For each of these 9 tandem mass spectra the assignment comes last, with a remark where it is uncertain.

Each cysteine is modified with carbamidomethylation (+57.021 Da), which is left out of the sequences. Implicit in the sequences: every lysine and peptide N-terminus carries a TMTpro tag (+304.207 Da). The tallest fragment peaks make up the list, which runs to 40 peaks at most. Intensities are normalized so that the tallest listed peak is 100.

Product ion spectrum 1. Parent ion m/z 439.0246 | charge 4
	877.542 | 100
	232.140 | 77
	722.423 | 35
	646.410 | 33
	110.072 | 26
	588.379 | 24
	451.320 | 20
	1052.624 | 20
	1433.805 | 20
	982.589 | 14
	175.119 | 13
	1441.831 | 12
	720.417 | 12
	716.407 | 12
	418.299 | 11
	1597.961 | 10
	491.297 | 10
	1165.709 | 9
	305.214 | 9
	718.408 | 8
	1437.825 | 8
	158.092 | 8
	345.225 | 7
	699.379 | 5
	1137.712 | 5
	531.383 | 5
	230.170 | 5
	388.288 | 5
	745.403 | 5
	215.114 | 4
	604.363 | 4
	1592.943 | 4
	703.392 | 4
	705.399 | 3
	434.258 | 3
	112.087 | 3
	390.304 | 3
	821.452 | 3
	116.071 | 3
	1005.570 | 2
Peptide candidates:
#1 EKDALHK - 0.90
Precursor error: -1.3 ppm
Explained intensity: 22%
Bonds covered: 5 of 6
Species: Python bivittatus
Labelled peaks:
	877.542 | 100 <unassigned>
	232.140 | 77 <unassigned>
	722.423 | 35 <unassigned>
	646.410 | 33 <unassigned>
	110.072 | 26 <H immonium>
	588.379 | 24 <y2>
	451.320 | 20 <y1>
	1052.624 | 20 <b4>
	1433.805 | 20 <unassigned>
	982.589 | 14 <unassigned>
	175.119 | 13 <unassigned>
	1441.831 | 12 <unassigned>
	720.417 | 12 <unassigned>
	716.407 | 12 <unassigned>
	418.299 | 11 <unassigned>
	1597.961 | 10 <unassigned>
	491.297 | 10 <b3^2>
	1165.709 | 9 <b5>
	305.214 | 9 <cleaved tag>
	718.408 | 8 <unassigned>
	1437.825 | 8 <unassigned>
	158.092 | 8 <unassigned>
	345.225 | 7 <unassigned>
	699.379 | 5 <unassigned>
	1137.712 | 5 <a5>
	531.383 | 5 <unassigned>
	230.170 | 5 <unassigned>
	388.288 | 5 <unassigned>
	745.403 | 5 <unassigned>
	215.114 | 4 <unassigned>
	604.363 | 4 <unassigned>
	1592.943 | 4 <unassigned>
	703.392 | 4 <unassigned>
	705.399 | 3 <unassigned>
	434.258 | 3 <b1>
	112.087 | 3 <unassigned>
	390.304 | 3 <unassigned>
	821.452 | 3 <unassigned>
	116.071 | 3 <unassigned>
	1005.570 | 2 <unassigned>

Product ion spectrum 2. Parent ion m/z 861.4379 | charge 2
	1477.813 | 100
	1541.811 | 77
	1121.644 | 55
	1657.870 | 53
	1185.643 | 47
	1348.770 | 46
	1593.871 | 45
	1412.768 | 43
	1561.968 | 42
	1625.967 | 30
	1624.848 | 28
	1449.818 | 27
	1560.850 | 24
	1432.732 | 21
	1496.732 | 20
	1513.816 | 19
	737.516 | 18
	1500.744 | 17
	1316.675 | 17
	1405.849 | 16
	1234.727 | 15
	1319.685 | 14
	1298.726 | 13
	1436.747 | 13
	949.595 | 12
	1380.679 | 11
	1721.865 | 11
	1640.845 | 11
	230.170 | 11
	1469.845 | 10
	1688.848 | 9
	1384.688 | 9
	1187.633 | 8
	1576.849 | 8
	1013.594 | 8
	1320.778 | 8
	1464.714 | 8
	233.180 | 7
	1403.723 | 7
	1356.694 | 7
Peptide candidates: none found

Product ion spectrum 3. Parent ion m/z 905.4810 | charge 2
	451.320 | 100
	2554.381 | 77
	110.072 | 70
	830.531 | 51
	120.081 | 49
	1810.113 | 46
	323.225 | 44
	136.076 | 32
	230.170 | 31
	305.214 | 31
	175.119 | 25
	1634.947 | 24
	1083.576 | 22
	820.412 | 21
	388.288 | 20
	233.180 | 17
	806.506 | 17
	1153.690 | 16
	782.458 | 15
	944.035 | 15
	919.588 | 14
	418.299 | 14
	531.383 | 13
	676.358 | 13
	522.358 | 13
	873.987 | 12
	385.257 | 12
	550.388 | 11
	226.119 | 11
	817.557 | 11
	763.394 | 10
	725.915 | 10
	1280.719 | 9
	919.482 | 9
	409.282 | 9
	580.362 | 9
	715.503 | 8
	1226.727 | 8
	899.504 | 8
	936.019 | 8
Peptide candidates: none found

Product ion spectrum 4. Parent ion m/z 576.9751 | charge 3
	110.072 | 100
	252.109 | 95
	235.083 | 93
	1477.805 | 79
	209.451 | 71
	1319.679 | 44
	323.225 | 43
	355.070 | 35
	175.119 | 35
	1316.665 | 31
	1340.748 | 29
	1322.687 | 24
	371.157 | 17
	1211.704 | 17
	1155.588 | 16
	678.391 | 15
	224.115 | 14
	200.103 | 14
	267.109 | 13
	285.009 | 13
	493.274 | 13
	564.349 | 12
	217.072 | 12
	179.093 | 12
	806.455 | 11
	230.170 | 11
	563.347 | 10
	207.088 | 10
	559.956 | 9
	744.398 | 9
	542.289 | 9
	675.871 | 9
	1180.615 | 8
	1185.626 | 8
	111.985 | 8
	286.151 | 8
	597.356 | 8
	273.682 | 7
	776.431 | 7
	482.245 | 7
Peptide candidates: unassigned

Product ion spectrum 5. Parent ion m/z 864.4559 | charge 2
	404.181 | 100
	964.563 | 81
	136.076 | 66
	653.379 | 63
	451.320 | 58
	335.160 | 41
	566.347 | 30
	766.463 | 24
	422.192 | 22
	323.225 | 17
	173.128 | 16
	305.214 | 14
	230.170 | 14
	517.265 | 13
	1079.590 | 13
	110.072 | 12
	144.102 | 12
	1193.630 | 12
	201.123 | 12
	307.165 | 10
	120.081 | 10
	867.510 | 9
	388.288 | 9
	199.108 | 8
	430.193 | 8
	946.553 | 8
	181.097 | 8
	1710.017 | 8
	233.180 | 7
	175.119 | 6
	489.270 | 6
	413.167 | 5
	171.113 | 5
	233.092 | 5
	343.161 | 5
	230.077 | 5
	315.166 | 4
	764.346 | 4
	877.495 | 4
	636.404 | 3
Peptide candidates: unassigned

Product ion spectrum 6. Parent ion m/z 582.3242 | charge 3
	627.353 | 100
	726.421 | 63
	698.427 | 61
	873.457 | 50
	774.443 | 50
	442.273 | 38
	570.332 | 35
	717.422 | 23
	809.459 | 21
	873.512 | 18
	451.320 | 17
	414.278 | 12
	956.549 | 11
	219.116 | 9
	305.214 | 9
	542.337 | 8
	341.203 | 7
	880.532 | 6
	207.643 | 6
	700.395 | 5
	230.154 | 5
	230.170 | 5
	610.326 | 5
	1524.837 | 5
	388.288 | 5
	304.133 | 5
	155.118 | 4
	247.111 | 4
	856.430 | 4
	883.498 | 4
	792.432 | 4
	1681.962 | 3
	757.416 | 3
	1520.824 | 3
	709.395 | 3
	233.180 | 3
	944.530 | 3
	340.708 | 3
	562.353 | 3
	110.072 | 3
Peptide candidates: unidentified

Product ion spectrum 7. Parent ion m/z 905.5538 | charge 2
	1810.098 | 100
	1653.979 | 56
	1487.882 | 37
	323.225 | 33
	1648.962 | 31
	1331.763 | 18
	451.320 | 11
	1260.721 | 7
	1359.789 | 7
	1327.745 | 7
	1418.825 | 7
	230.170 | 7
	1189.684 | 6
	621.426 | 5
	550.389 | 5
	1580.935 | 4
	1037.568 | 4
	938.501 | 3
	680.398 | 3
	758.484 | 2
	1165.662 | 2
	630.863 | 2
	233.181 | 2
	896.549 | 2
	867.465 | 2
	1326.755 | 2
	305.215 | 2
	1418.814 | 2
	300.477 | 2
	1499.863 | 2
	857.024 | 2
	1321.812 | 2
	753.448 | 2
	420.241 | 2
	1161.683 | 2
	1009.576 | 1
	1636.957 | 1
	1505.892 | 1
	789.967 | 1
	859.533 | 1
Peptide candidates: no peptide assigned

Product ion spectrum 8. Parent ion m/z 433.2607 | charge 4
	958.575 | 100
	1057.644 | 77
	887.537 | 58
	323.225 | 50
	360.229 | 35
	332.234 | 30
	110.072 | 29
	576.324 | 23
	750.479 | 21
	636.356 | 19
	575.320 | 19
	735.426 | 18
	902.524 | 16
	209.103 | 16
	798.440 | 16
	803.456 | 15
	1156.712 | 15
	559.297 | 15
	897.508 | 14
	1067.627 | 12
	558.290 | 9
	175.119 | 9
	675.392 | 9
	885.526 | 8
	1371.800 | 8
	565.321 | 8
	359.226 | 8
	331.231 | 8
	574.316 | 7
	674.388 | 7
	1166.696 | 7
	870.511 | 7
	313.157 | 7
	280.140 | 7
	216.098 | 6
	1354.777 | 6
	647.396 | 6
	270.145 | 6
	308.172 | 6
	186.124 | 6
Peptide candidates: unknown

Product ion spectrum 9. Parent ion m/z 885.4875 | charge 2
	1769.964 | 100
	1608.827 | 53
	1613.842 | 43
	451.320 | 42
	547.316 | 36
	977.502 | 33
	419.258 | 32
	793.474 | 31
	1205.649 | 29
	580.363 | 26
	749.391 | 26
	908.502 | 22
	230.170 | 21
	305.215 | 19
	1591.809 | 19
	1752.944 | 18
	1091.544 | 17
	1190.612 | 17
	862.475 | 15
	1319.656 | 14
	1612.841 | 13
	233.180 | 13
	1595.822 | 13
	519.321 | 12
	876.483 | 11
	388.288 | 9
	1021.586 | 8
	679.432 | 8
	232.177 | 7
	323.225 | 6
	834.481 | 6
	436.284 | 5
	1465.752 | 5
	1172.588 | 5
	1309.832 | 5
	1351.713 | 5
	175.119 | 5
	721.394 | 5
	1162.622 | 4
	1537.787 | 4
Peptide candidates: unknown

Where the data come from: The sample was sourced from Python bivittatus. Peptides were generated by digestion with trypsin. Data acquired on Q Exactive HF-X. Multiply charged fragments may be listed at their singly charged m/z, since the data were charge-deconvoluted.